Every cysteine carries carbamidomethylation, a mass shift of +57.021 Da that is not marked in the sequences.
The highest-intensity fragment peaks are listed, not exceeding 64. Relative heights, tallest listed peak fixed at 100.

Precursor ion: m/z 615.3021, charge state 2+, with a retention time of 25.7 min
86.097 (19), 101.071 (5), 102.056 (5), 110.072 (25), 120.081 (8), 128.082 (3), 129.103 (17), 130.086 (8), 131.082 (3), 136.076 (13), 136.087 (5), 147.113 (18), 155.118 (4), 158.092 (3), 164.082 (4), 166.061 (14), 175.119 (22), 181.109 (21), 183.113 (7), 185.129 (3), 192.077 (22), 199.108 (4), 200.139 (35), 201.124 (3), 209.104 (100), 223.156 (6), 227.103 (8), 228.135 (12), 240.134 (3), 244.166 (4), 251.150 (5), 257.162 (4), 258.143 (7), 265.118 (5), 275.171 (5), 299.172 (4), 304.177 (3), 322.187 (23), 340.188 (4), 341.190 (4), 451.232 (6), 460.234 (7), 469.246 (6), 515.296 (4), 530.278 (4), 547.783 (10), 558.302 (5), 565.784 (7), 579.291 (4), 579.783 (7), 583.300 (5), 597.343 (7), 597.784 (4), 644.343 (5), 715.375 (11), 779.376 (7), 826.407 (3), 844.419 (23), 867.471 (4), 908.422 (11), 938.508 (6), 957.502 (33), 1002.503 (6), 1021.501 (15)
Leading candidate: AHLEAESM[Oxidation]AVR (near certain)
Chemical formula: C50H84N16O18S | Monoisotopic mass: 1228.5870 Da | Precursor error: +2.1 ppm | Matched intensity: 56% | Cleavages seen: 6 of 10 | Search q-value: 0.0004 | From protein: dolichyl-phosphate beta-glucosyltransferase (algn-5, Q8WSL9) | Protein positions: 216-226 | Organism: Caenorhabditis elegans | Neutral mass: 1228.590 Da
Labelled peaks: y1 175.12; y5 579.29; y7 779.38; y8 908.42; y9 1021.50; y10++ 579.78; b2 209.10; b3 322.19; b4 451.23; y1-NH3 158.09; y2-NH3 257.16; y5-CH4SO 515.30; y7-CH4SO 715.38; y8-CH4SO 844.42; y9-CH4SO 957.50; y10-CH4SO++ 547.78; b3-H2O 304.18; a2 181.11; precursor-CH4SO++ 583.30; HL-CO internal 223.16; HL internal 251.15; L/I immonium 86.10; E immonium 102.06; H immonium 110.07

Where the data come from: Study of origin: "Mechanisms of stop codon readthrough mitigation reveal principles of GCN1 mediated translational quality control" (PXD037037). Species listed for the study: Caenorhabditis elegans and Homo sapiens. The protease here was trypsin. The spectra come from Q Exactive HF, and fragmentation was by HCD.